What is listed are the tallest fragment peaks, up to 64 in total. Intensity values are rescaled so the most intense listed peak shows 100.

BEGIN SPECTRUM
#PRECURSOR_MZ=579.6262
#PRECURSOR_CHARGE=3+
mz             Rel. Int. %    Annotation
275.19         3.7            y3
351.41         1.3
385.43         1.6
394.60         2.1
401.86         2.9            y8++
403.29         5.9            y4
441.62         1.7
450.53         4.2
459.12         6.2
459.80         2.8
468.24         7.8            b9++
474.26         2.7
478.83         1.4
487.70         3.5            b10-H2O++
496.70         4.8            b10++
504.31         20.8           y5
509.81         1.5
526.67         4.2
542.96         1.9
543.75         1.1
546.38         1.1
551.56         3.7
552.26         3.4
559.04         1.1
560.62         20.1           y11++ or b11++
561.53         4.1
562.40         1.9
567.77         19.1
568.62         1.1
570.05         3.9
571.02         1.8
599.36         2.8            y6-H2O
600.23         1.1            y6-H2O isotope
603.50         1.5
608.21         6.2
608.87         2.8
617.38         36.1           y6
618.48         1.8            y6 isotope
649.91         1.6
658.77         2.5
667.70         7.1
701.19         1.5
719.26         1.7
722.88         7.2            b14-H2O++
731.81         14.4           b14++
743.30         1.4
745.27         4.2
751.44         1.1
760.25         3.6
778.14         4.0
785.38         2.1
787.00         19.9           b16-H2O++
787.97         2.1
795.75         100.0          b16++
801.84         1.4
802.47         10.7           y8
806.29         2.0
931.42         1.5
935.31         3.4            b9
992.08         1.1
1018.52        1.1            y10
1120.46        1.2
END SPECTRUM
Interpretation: NHPPATTSEGQITQGAK
Reliability: 0.99
Modifications: none; Chemical formula: C72H117N23O27; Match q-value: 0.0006; Precursor neutral mass: 1735.857 Da

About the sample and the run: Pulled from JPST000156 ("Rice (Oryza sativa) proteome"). The biological material was derived from Oryza sativa. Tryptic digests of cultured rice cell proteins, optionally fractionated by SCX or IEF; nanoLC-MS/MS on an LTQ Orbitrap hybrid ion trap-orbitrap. Sample details: material: undifferentiated cultured cells; extract: tryptic digest; fraction: IEF fraction 4. The protein sample was treated with trypsin for digestion. Spectra from LTQ Orbitrap. Fragment tolerance: 0.5 m/z.